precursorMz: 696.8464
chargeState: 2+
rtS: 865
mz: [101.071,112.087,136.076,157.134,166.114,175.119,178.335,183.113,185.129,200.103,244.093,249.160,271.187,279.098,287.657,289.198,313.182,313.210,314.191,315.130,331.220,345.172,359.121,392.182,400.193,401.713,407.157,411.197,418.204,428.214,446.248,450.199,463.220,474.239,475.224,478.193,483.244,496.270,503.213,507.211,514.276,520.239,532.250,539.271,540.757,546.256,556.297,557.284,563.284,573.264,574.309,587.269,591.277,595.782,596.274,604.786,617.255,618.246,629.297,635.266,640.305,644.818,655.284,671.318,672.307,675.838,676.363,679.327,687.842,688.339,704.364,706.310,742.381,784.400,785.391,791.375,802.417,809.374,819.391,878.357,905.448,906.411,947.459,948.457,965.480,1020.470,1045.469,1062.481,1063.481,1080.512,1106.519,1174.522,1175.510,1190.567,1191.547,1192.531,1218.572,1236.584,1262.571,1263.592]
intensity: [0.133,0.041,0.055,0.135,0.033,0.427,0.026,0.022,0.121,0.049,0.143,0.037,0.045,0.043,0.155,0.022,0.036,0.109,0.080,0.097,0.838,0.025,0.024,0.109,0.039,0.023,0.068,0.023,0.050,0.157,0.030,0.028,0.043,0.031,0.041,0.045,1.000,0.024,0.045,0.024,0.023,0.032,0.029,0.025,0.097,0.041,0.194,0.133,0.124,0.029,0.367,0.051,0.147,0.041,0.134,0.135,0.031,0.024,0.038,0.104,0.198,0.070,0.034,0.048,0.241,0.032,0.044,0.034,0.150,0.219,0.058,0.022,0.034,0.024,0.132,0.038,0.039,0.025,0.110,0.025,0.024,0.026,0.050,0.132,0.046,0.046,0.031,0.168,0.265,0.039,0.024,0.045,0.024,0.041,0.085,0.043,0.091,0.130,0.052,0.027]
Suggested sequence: LAQDYIDQDRR
P(correct): 99%
Mods: none | Molecular formula: C58H93N19O21 | Monoisotopic mass: 1391.6793 Da | Precursor error: -0.8 ppm | Explained intensity: 81% | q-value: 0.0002 | Source protein: GGDEF family protein (VC_A0080, Q9KN85) | Order not fixed by the main ion series: none
What each peak is: imm. Q (101.071), imm. R-NH3 (112.087), imm. Y (136.076), a2 (157.134), y1 (175.119), b2 (185.129), internal-AQ (200.103), internal-QD (244.093), internal-DY (279.098), y2-H2O (313.210), y2-NH3 (314.191), internal-AQD (315.130), y2 (331.220), y5++ (345.172), internal-DQD (359.121), internal-DYI (392.182), internal-QDR (400.193), y6++ (401.713), internal-QDY (407.157), b4 (428.214), y3 (446.248), y7-H2O++ (474.239), internal-AQDY (478.193), y7++ (483.244), internal-DYID (507.211), internal-QDYI (520.239), y8++ (540.757), y4-H2O (556.297), y4-NH3 (557.284), a5 (563.284), b5-H2O (573.264), y4 (574.309), b5 (591.277), y9-H2O++ (595.782), y9-NH3++ (596.274), y9++ (604.786), y10++ (640.305), y5-H2O (671.318), y5-NH3 (672.307), a6 (676.363), precursor-H2O++ (687.842), precursor-NH3++ (688.339), b6 (704.364), y6-H2O (784.400), y6-NH3 (785.391), y6 (802.417), b7 (819.391), y7-NH3 (948.457), y7 (965.480), b9 (1062.481), y8-NH3 (1063.481), y8 (1080.512), y9-H2O (1190.567), y9-NH3 (1191.547), b10 (1218.572), y10-NH3 (1262.571)

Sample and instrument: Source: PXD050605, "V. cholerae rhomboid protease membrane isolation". Sample: Vibrio cholerae O1 biovar El Tor str. N16961. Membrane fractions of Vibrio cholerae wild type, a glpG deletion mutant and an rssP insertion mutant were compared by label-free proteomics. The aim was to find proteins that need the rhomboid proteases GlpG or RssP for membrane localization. Conditions of this sample: strain: N16961; material: membrane fraction; fraction: gel band 10. The proteins underwent trypsin digestion. Acquired on Orbitrap Fusion Lumos.